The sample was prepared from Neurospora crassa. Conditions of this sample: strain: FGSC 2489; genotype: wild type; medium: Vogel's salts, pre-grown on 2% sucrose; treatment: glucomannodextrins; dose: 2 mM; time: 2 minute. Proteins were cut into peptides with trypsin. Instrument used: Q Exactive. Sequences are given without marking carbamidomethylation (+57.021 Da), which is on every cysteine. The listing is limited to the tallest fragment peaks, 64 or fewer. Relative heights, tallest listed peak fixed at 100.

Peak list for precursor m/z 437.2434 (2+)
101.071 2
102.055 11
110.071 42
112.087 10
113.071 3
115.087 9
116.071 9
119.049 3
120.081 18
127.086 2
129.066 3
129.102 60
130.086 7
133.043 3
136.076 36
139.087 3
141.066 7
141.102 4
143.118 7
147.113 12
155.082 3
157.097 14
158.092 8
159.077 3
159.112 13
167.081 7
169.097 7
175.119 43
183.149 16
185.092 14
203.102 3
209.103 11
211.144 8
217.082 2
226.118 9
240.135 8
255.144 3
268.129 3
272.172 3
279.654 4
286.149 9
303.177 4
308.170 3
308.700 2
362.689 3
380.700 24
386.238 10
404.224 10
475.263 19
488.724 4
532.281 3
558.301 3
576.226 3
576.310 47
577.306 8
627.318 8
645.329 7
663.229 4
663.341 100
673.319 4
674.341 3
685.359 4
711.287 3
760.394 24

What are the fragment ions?
mz,ion
175.119,y1 +R
303.177,y2 +Q
404.224,y3 +T
475.263,y4 +A
576.310,y5 +T
663.341,y6 +S
760.394,y7 +P
380.700,y7(2+)
211.144,b2 +LP
158.092,y1-NH3
286.149,y2-NH3
558.301,y5-H2O
279.654,y5-H2O(2+)
645.329,y6-H2O
183.149,a2
157.097,internal PS-CO
167.081,internal PS-H2O
185.092,internal PS
101.071,imm Q
112.087,imm R-NH3

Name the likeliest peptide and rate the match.
* LPSTATQR - 0.99

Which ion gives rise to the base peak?
The peak at m/z 663.341 is y6: the last 6 residues (STATQR), charge 1+.